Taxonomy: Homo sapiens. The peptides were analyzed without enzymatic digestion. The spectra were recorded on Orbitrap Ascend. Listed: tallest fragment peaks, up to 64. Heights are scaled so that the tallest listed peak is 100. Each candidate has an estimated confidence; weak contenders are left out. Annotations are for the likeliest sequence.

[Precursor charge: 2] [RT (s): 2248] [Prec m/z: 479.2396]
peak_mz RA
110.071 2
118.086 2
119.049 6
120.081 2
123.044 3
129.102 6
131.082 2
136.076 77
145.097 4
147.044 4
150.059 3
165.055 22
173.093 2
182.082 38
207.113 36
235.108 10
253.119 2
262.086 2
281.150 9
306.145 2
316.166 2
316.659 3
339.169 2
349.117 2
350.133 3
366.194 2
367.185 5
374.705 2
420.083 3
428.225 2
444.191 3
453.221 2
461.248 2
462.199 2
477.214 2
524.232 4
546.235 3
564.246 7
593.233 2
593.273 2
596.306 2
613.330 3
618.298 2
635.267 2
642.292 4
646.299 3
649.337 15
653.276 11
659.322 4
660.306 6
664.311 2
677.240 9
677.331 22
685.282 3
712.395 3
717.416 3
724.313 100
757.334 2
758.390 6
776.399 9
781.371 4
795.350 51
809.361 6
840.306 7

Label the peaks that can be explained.
136.076: imm(Y), 182.082: y1, 677.331: b6, 649.337: a6, 281.150: y2, 776.399: b7, 564.246: b5, 660.306: b6-NH3, 758.390: b7-H2O, 659.322: b6-H2O, 613.330: b6-CH4SO, 546.235: b5-H2O, 339.169: b6++, 477.214: b4, 462.199: M[+15.9949]NSI internal, 349.117: M[+15.9949]NS internal

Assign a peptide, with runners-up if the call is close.
SKM[+15.9949]NSIVY
Match probability: 0.98
Competing matches: -